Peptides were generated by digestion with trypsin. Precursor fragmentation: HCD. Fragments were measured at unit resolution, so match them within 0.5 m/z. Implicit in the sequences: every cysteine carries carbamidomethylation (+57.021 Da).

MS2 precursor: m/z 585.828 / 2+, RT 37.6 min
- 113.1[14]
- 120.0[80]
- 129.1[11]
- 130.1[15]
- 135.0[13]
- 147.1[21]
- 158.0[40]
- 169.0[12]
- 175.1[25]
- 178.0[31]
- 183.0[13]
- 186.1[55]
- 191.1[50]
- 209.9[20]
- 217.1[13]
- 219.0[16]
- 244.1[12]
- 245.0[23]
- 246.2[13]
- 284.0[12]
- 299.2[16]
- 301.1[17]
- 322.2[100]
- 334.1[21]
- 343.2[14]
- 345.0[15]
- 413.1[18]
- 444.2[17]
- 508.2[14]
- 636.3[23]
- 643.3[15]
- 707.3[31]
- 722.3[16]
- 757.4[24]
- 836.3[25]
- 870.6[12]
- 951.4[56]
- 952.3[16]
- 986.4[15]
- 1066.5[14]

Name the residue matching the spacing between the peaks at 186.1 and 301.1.
The two peaks differ by 115.0; this matches aspartate (D), residue mass 115.0.

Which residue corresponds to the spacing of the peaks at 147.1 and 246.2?
The interval measures 99.1 and matches valine (V), residue mass 99.1.

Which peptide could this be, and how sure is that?
NADLNAQVVVK 0.99

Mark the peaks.
y1-H2O = 129.1; y1-NH3 = 130.1; y1 = 147.1; a2 = 158.0; b2-NH3 = 169.0; b2 = 186.1; y2 = 246.2; b3-NH3 = 284.0; b3 = 301.1; y6++ = 322.2; y4 = 444.2; y6 = 643.3; y7 = 757.4; y8 = 870.6

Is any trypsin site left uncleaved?
The peptide contains none.